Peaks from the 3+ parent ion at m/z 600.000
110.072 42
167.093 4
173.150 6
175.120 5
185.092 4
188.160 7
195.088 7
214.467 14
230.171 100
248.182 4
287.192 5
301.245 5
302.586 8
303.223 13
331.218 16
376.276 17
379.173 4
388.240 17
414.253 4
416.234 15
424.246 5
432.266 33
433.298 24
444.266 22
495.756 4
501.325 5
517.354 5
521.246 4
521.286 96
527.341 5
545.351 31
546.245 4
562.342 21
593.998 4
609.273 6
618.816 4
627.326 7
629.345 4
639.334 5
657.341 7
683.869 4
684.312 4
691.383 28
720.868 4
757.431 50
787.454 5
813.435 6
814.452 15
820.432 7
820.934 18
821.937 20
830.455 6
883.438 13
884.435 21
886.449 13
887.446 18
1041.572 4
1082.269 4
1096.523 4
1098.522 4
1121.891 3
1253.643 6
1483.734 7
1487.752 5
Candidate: [+229.1629]-TTLPDGHREEGK[+229.1629]
Confidence in the match: very strong, 99%
Modified residues: a TMT 6/10/11-plex tag on the N-terminus and a TMT 6/10/11-plex tag on K12
Elemental formula: C71[13C]8H130N20[15N]2O25
Calculated monoisotopic mass: 1796.9787 Da
Backbone bonds with an ion: 10 of 11
From protein: Junctophilin-2 (Jph2, Q9ET78)
Species: Mus musculus
Precursor neutral mass: 1796.978 Da
Fragment matches: 230.171: tag ion; 521.286: y7++; 757.431: b5; 110.072: imm. H; 432.266: b2; 545.351: b3; 691.383: y4; 433.298: y2; 562.342: y3; 376.276: y1; 331.218: b1; 814.452: b6; 303.223: a1; 195.088: int(GH); 627.326: y9++; 1253.643: y9; 830.455: y5-NH3; 517.354: a3; 527.341: b3-H2O; 424.246: y5++; 167.093: int(GH-CO); 1041.572: y7; 683.869: y10++; 593.998: parent-H2O+++; 414.253: b2-H2O; 618.816: y9-NH3++

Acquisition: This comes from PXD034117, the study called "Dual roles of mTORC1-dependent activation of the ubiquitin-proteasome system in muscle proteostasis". Source organism: Mus musculus. Experimental condition: material: skeletal muscle. Peptides were generated by digestion with trypsin. Spectra were acquired on Q Exactive HF.